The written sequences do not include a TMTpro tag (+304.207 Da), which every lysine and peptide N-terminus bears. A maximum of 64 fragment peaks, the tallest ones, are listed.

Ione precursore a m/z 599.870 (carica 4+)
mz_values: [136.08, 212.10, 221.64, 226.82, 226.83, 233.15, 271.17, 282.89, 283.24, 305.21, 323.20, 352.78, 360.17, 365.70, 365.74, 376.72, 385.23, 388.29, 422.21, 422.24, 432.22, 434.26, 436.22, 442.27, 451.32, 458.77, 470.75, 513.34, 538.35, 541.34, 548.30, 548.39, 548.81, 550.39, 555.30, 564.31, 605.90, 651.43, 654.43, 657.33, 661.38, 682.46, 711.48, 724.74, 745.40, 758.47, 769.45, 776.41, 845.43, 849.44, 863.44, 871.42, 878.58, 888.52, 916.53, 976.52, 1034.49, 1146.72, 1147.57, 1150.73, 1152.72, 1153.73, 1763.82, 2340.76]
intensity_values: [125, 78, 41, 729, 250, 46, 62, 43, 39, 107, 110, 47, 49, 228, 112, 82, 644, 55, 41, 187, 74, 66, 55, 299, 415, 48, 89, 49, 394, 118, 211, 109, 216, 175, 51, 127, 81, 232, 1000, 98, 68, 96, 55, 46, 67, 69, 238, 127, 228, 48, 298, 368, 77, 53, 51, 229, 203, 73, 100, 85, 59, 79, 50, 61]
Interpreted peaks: 451.32 -> y1 | 550.39 -> y2 | 548.39 -> y4²⁺ | 605.90 -> y5²⁺ | 654.43 -> y6²⁺ | 434.26 -> b1 | 548.30 -> b2 | 661.38 -> b3 | 776.41 -> b4 | 863.44 -> b5 | 976.52 -> b6 | 845.43 -> b5-H2O | 758.47 -> internal-IPDK | 305.21 -> whole tag
Peptide: ENLDSLIPDKLVK - confident, 99%
Theoretical neutral mass: 2395.4508 Da
Matched intensity: 32%
Observed mass: 2395.451 Da

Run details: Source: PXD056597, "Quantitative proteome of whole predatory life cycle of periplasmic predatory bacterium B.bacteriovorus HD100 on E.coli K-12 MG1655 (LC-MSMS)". organism=Bdellovibrio bacteriovorus HD100. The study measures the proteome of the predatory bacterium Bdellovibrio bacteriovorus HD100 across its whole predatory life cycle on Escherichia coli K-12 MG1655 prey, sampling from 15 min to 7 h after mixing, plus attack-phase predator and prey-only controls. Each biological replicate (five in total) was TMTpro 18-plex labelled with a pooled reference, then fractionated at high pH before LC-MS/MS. Digested with trypsin. Instrument | Orbitrap Fusion Lumos.